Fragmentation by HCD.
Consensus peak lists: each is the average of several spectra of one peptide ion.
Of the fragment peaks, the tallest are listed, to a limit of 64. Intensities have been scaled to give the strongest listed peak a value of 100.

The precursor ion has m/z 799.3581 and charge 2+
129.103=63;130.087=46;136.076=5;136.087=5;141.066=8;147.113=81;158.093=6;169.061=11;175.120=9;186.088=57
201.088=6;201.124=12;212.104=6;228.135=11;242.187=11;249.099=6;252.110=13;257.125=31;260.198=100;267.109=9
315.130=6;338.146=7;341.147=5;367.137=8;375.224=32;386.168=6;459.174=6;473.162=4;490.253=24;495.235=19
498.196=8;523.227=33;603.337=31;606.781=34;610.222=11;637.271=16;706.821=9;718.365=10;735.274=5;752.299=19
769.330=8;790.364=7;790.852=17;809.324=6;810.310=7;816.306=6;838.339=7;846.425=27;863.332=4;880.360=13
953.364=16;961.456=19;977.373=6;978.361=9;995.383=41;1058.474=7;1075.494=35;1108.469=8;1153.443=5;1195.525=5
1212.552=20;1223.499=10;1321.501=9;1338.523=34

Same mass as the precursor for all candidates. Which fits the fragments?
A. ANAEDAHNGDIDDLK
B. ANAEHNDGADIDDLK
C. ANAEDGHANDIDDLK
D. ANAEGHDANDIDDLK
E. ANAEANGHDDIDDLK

Which one? B, ANAEHNDGADIDDLK.

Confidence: confident, 99%
Peaks accounted for: {"129.103": "y1-H2O", "130.087": "y1-NH3", "147.113": "y1", "158.093": "a2", "169.061": "b2-NH3", "186.088": "b2", "201.088": "int. AE", "242.187": "y2-H2O", "249.099": "int. EH-H2O", "252.110": "int. HN", "257.125": "b3", "260.198": "y2", "267.109": "int. EH", "315.130": "int. NAE", "338.146": "int. AEH", "367.137": "int. HND", "375.224": "y3", "386.168": "b4", "459.174": "int. DIDD", "490.253": "y4", "495.235": "a5", "498.196": "b10++", "523.227": "b5", "603.337": "y5", "606.781": "y11++", "637.271": "b6", "706.821": "y13++", "718.365": "y6", "735.274": "b7-NH3", "752.299": "b7", "790.852": "prec-NH3++", "809.324": "b8", "846.425": "y8", "863.332": "b9-NH3", "880.360": "b9", "961.456": "y9", "977.373": "b10-H2O", "978.361": "b10-NH3", "995.383": "b10", "1058.474": "y10-NH3", "1075.494": "y10", "1108.469": "b11", "1195.525": "y11-NH3", "1212.552": "y11", "1223.499": "b12", "1321.501": "b13-NH3", "1338.523": "b13"}